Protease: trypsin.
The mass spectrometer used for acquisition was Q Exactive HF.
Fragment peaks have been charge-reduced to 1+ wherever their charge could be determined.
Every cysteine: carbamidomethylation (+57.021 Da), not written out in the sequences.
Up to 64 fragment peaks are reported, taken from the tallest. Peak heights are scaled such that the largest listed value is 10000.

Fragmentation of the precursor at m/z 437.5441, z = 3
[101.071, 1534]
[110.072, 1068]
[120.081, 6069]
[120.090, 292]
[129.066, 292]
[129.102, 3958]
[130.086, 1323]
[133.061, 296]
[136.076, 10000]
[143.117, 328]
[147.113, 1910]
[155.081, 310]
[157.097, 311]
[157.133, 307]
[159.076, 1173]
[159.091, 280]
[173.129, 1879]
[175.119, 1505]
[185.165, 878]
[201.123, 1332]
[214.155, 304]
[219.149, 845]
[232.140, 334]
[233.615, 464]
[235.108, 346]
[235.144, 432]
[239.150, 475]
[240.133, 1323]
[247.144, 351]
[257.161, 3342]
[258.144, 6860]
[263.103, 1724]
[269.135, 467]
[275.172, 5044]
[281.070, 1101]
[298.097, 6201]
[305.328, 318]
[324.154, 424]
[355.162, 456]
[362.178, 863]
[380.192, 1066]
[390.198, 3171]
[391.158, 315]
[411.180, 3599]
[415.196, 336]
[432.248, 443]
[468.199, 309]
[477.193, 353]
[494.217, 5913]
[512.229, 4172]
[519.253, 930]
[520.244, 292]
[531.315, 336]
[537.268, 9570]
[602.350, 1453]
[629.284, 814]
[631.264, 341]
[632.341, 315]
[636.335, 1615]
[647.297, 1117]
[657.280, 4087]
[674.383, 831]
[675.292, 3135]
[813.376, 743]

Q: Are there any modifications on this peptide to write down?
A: No.

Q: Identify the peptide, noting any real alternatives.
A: CHLTYVFDQK
Match confidence: almost certain, 99%

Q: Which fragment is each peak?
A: 147.113 [y1+], 275.172 [y2+], 390.198 [y3+], 537.268 [y4+], 269.135 [y4++], 636.335 [y5+], 298.097 [b2+], 411.180 [b3+], 512.229 [b4+], 675.292 [b5+], 129.102 [y1-H2O+], 130.086 [y1-NH3+], 257.161 [y2-H2O+], 258.144 [y2-NH3+], 519.253 [y4-H2O+], 520.244 [y4-NH3+], 494.217 [b4-H2O+], 657.280 [b5-H2O+], 647.297 [a5+], 219.149 [int(VF-CO)], 235.108 [int(FD-CO)], 247.144 [int(VF)], 263.103 [int(FD)], 391.158 [int(FDQ)], 101.071 [imm. Q], 110.072 [imm. H], 120.081 [imm. F], 136.076 [imm. Y]

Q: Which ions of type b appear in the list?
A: b2, b3, b4 and b5.